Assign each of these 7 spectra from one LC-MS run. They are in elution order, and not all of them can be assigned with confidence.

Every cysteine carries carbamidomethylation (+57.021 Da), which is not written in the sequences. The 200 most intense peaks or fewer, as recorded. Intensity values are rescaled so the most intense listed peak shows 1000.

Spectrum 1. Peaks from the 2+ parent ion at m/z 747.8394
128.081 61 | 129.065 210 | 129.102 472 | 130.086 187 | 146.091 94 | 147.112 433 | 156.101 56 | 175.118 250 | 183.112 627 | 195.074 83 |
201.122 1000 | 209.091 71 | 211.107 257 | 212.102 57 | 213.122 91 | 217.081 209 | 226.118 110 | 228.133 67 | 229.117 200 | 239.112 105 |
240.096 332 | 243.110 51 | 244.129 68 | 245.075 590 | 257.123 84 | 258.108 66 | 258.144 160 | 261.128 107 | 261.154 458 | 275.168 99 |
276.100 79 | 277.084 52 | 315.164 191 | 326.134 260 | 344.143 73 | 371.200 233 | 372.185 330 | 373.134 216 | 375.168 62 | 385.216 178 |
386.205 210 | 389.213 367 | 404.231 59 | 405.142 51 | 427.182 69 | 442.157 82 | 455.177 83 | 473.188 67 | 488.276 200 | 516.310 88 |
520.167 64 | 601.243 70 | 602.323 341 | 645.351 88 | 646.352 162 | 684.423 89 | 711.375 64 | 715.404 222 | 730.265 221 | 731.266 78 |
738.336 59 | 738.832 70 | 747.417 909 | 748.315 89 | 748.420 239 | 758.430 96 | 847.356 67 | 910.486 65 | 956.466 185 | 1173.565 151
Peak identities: 129.10 y1-H2O | 130.09 y1-NH3 | 147.11 y1 | 240.10 internal-EAG-H2O | 243.11 internal-AGN | 244.13 y2-NH3 | 258.11 internal-EAG | 258.14 b2 | 261.15 y2 | 371.20 y4-H2O | 372.19 y4-NH3 | 373.13 internal-EAGD | 386.21 b4 | 389.21 y4 | 738.34 precursor-H2O++ | 738.83 precursor-NH3++
Proposed peptide: KEAGDFYYMAGNK with an M+1 precursor - 75% or none of these - 25%

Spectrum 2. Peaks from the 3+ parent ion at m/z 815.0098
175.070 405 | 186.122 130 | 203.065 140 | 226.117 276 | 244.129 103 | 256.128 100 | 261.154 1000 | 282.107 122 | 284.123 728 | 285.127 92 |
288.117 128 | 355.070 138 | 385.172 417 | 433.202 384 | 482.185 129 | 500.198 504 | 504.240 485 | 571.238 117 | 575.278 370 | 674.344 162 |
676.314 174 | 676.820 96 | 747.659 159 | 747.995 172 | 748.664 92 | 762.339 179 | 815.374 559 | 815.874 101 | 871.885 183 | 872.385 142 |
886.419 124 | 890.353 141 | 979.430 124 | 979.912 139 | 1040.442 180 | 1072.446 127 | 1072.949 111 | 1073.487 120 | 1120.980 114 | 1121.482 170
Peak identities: 175.07 a2 | 186.12 internal-GK | 203.07 b2 | 244.13 y2-NH3 | 261.15 y2 | 282.11 b3-H2O | 284.12 internal-PGE | 285.13 internal-PGE M+1 | 288.12 internal-GET | 385.17 internal-PGET | 433.20 y4 | 500.20 internal-PGETD | 504.24 y5 | 575.28 y6 | 674.34 y7 | 676.31 y13++ | 676.82 y13++ M+1 | 747.66 y22+++ | 748.00 y22+++ M+1 | 762.34 y15++ | 886.42 y9-CH4SO | 979.43 y19++ | 1072.45 y21++ | 1072.95 y21++ M+1 | 1120.98 y22++ | 1121.48 y22++ M+1
Proposed peptide: DSPGETDAFGN[Deamidated]SEGKEM[Oxidation]VAAGDNK - 85% or none of these - 15%
Formula: C98H151N27O44S

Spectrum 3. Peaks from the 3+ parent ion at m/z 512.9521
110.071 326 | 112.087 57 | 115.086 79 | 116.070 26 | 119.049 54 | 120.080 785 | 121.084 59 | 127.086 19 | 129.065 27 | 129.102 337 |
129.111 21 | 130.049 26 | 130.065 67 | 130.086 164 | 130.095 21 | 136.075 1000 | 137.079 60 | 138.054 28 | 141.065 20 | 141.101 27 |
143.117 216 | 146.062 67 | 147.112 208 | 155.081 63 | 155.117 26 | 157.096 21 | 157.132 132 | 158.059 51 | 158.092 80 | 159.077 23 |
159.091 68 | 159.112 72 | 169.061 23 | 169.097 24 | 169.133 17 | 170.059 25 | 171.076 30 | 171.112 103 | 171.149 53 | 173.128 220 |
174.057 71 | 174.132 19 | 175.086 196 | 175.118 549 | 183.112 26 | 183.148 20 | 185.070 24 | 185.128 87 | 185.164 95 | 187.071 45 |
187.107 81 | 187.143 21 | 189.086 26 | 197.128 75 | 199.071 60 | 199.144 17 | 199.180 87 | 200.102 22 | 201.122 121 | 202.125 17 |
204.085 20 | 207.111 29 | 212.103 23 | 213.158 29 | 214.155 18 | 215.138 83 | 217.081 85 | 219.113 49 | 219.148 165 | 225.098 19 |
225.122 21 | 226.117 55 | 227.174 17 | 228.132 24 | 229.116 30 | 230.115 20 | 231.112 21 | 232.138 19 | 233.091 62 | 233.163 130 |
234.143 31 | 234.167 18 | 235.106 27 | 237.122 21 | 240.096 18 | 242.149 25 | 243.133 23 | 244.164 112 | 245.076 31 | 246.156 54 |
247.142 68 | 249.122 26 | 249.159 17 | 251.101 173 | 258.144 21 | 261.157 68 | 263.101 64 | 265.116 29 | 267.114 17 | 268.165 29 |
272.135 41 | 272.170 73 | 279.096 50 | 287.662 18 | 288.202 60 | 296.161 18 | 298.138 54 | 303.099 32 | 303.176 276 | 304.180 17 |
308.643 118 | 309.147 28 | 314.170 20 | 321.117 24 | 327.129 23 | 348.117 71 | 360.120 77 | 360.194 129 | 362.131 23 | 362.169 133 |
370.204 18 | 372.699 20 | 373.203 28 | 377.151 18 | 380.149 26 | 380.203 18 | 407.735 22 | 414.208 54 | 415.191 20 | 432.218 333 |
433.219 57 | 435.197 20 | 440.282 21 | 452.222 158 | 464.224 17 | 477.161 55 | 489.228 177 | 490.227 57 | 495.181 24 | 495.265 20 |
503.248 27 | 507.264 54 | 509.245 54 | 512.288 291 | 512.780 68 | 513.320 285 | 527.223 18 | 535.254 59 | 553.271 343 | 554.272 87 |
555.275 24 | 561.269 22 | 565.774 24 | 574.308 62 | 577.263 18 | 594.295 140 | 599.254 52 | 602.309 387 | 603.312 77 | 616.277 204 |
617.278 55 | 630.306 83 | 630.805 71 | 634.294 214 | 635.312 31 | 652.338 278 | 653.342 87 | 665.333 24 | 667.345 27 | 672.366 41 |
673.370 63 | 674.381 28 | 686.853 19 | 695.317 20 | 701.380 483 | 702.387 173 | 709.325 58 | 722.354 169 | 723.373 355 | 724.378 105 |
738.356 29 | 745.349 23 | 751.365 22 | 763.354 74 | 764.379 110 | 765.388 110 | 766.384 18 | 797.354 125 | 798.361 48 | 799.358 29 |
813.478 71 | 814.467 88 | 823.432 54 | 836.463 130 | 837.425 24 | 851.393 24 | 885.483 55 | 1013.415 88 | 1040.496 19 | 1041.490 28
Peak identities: nothing assigned
Proposed peptide: no confident match

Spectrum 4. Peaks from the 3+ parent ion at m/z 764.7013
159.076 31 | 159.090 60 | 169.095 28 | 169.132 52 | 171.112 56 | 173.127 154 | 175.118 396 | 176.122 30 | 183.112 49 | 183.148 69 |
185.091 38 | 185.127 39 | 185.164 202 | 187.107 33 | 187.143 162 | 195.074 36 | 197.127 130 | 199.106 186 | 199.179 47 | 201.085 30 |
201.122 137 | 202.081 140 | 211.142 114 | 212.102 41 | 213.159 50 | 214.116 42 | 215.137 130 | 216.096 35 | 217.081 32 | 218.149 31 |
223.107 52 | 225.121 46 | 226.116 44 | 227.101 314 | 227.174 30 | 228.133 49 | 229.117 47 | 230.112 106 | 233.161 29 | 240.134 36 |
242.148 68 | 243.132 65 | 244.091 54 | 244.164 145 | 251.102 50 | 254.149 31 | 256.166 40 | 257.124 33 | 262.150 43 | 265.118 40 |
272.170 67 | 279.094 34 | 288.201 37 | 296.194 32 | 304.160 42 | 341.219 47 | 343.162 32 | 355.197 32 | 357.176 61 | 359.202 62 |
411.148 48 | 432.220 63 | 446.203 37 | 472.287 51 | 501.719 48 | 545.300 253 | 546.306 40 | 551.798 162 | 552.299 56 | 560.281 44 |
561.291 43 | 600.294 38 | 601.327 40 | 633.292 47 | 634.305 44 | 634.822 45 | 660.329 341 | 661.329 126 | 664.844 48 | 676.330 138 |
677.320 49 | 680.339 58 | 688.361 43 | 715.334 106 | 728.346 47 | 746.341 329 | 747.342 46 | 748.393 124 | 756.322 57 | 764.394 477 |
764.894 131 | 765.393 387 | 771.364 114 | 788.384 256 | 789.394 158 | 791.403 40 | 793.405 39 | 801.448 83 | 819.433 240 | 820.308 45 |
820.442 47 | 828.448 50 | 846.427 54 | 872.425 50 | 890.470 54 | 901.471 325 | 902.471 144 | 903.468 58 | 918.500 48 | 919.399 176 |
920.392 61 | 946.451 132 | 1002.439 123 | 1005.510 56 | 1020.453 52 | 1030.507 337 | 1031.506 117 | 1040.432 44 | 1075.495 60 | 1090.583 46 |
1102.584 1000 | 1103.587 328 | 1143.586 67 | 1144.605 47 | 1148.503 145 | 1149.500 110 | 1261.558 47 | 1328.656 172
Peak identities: 175.12 y1 | 176.12 y1 M+1 | 226.12 b3-CH4SO | 304.16 y2 | 357.18 internal-LQD | 432.22 y3 | 501.72 b9-H2O++ | 545.30 y4 | 546.31 y4 M+1 | 660.33 y5 | 661.33 y5 M+1 | 756.32 b7-CH4SO | 771.36 y6-NH3 | 788.38 y6 | 789.39 y6 M+1 | 901.47 y7 | 902.47 y7 M+1 | 903.47 y7 M+2 | 919.40 b8 | 1002.44 b9-H2O | 1020.45 b9 | 1030.51 y8 | 1031.51 y8 M+1 | 1143.59 y9 | 1148.50 b10 | 1149.50 b10 M+1 | 1261.56 b11
Proposed peptide: AAM[Oxidation]TEHYVTQLELQDLQER with an M+1 precursor - 90%
Formula: C97H155N27O35S

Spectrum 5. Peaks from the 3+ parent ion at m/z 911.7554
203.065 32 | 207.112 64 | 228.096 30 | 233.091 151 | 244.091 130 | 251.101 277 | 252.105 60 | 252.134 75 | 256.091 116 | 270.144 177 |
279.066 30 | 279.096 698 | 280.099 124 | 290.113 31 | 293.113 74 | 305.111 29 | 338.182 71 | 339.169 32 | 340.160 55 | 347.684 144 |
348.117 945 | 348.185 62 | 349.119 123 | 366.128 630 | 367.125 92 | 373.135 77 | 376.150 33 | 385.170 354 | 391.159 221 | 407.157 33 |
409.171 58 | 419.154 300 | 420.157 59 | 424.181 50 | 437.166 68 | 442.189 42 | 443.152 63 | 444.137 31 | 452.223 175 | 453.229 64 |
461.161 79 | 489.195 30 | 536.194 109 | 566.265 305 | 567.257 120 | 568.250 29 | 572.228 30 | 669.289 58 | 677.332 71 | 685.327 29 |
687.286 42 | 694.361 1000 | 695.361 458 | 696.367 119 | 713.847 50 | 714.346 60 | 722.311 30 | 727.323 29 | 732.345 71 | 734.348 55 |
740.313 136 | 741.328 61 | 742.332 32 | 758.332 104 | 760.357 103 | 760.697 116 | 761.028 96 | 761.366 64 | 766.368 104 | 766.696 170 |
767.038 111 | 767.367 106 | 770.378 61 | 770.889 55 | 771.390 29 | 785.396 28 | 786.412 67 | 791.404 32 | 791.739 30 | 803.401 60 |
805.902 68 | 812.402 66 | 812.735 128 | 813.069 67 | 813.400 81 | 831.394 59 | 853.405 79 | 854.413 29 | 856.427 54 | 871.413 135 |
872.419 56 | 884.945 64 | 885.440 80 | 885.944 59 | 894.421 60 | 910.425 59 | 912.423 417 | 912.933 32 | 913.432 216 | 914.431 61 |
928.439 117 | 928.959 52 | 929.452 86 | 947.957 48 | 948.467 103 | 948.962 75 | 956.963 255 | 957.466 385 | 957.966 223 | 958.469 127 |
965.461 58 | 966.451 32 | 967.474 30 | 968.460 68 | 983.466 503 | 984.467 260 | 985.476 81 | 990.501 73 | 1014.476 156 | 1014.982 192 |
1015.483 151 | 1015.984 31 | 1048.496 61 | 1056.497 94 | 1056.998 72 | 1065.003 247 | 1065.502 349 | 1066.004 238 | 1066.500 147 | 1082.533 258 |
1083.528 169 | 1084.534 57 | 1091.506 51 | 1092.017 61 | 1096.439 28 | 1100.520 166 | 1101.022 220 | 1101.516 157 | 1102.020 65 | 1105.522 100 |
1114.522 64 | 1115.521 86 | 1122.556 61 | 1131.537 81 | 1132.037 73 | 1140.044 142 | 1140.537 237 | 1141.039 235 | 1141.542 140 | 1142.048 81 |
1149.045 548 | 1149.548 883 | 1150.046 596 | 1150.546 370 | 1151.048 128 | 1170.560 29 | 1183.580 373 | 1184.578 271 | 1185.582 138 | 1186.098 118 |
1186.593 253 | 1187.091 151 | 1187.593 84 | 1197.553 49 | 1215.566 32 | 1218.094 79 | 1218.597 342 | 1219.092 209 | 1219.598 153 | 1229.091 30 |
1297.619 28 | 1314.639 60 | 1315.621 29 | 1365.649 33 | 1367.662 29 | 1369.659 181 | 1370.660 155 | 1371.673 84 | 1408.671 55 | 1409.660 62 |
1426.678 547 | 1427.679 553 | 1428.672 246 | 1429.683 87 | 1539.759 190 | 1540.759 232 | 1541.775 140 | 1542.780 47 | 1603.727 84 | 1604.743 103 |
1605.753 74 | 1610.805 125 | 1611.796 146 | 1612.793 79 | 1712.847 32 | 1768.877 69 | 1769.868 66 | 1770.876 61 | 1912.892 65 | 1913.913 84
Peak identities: 203.07 internal-DS | 251.10 a2 | 252.11 a2 M+1 | 252.13 internal-PAT-H2O | 270.14 internal-PAT | 279.10 b2 | 280.10 b2 M+1 | 290.11 internal-AW[Dioxidation] | 338.18 y2 | 339.17 y5-NH3++ | 347.68 y5++ | 348.12 b3-H2O | 348.19 y5++ M+1 | 349.12 b3-H2O M+1 | 366.13 b3 | 385.17 internal-PATD | 409.17 a4 | 419.15 b4-H2O | 420.16 b4-H2O M+1 | 437.17 b4 | 442.19 internal-PATDG | 452.22 y3 | 453.23 y3 M+1 | 566.27 y4 | 677.33 y5-NH3 | 685.33 y10++ | 694.36 y5 | 695.36 y5 M+1 | 696.37 y5 M+2 | 713.85 y11++ | 714.35 y11++ M+1 | 805.90 y13++ | 856.43 y14++ | 884.95 y15++ | 885.44 y15++ M+1 | 885.94 y15++ M+2 | 947.96 y17-H2O++ | 956.96 y17++ | 957.47 y17++ M+1 | 957.97 y17++ M+2 | 958.47 y17++ M+3 | 983.47 y7 | 984.47 y7 M+1 | 985.48 y7 M+2 | 1014.48 y18++ | 1014.98 y18++ M+1 | 1015.48 y18++ M+2 | 1015.98 y18++ M+3 | 1056.50 y19-NH3++ | 1057.00 y19-NH3++ M+1 | 1065.00 y19++ | 1065.50 y19++ M+1 | 1066.00 y19++ M+2 | 1066.50 y19++ M+3 | 1082.53 y8 | 1083.53 y8 M+1 | 1084.53 y8 M+2 | 1091.51 y20-H2O++ | 1092.02 y20-H2O++ M+1 | 1100.52 y20++ | 1101.02 y20++ M+1 | 1101.52 y20++ M+2 | 1102.02 y20++ M+3 | 1140.04 y21-H2O++ | 1140.54 y21-NH3++ | 1141.04 y21-NH3++ M+1 | 1141.54 y21-NH3++ M+2 | 1142.05 y21-NH3++ M+3 | 1149.05 y21++ | 1149.55 y21++ M+1 | 1150.05 y21++ M+2 | 1150.55 y21++ M+3 | 1183.58 y9 | 1184.58 y9 M+1 | 1185.58 y9 M+2 | 1369.66 y10 | 1370.66 y10 M+1 | 1371.67 y10 M+2 | 1408.67 y11-H2O | 1409.66 y11-NH3 | 1426.68 y11 | 1427.68 y11 M+1 | 1428.67 y11 M+2 | 1429.68 y11 M+3 | 1539.76 y12 | 1540.76 y12 M+1 | 1541.78 y12 M+2 | 1542.78 y12 M+3 | 1610.81 y13 | 1611.80 y13 M+1 | 1612.79 y13 M+2 | 1768.88 y15 | 1769.87 y15 M+1 | 1770.88 y15 M+2
Proposed peptide: YDSAPATDGSGTALGWTVAW[Dioxidation]KNNYR - 90%
Formula: C120H173N33O41

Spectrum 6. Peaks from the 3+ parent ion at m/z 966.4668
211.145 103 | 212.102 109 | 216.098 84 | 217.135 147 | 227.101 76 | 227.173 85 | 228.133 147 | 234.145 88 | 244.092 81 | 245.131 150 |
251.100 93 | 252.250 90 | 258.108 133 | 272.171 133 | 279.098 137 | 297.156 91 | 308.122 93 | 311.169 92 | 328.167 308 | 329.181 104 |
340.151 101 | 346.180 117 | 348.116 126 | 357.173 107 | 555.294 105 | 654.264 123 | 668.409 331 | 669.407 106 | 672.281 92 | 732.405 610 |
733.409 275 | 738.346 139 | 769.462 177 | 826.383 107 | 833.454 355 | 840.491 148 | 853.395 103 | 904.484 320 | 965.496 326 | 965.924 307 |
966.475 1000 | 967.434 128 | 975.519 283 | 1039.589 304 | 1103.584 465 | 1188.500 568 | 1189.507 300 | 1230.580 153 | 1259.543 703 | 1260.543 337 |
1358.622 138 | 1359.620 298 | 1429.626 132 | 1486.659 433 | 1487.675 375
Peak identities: 258.11 b2 | 329.18 a3 | 340.15 b3-NH3 | 357.17 b3 | 668.41 y6-CH4SO | 669.41 y6-CH4SO M+1 | 732.41 y6 | 733.41 y6 M+1 | 738.35 b6 | 833.45 y7 | 840.49 y8-CH4SO | 904.48 y8 | 975.52 y9 | 1039.59 y11-CH4SO | 1103.58 y11
Proposed peptide: QEVFAYSPSPSSESPSLGAAATPIIM[Oxidation]SR with an M+1 precursor - 85% or none of these - 15%
Formula: C126H198N32O44S

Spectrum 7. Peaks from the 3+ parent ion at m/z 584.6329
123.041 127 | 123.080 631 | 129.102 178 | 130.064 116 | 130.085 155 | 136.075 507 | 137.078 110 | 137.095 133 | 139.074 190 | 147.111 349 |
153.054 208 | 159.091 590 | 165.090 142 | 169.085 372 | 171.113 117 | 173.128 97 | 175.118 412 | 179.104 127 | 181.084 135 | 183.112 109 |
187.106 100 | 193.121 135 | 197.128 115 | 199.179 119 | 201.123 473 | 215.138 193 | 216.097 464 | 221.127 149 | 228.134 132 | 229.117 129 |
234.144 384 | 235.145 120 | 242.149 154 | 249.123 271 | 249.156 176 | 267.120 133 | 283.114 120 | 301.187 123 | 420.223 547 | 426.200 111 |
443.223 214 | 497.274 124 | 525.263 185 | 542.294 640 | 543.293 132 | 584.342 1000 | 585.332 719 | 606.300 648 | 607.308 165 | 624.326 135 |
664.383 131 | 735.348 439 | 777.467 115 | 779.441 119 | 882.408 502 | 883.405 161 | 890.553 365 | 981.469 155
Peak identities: 129.10 y1-H2O | 130.09 y1-NH3 | 147.11 y1 | 159.09 W immonium | 201.12 internal-VE-CO | 216.10 b2 | 228.13 internal-LN | 229.12 internal-VE | 234.14 y2 | 235.15 y2 M+1 | 242.15 internal-QL | 301.19 a3 | 420.22 y3 | 426.20 b4-NH3 | 443.22 b4 | 525.26 b5-NH3 | 542.29 b5 | 543.29 b5 M+1 | 606.30 y4 | 607.31 y4 M+1 | 624.33 b6-NH3 | 735.35 y5 | 882.41 y6 | 883.41 y6 M+1 | 981.47 y7
Proposed peptide: SQLNVVEVFEWWSK with an M+1 precursor - 99%
Formula: C83H119N19O23

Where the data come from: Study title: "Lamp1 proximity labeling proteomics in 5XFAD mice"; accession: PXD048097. The sample comes from Mus musculus. Sample details: treatment: proximity labeling with Lamp1 bait. Digestion was done with trypsin. Mass spectrometer: Q Exactive. Fragmentation method: HCD.